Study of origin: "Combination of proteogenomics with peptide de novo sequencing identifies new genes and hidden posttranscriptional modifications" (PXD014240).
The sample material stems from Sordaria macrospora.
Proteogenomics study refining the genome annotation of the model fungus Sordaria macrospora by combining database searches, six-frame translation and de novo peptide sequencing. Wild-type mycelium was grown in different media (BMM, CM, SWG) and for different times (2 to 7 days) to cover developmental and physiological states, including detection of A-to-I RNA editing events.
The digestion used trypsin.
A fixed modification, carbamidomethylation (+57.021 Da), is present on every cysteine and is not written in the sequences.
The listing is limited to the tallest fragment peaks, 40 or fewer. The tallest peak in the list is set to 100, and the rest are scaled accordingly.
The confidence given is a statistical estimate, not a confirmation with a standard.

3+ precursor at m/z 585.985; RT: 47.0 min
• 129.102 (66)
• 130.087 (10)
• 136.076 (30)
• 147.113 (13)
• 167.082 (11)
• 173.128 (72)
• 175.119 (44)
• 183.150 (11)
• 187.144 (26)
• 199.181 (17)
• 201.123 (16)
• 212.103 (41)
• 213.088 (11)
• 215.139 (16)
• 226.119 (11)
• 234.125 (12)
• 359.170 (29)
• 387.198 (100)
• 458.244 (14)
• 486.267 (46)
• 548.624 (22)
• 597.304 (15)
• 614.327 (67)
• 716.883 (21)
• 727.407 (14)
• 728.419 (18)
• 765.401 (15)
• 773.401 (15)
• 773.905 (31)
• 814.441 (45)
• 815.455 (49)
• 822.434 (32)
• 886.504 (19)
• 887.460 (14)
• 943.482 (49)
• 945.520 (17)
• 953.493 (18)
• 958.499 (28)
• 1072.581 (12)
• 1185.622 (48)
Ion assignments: 175.12: y1 +R; 387.20: y3 +PD; 486.27: y4 +V; 614.33: y5 +Q; 727.41: y6 +L; 814.44: y7 +S; 943.48: y8 +E; 1185.62: y10 +NK; 773.40: y13(2+) +NFV; 597.30: y5-17; 183.15: a2; 359.17: internal-PNF
Rank 1: IPNFVNKESLQVPDR (almost certain, 99%)
Theoretical neutral mass: 1754.9315 Da
Matched intensity: 42%
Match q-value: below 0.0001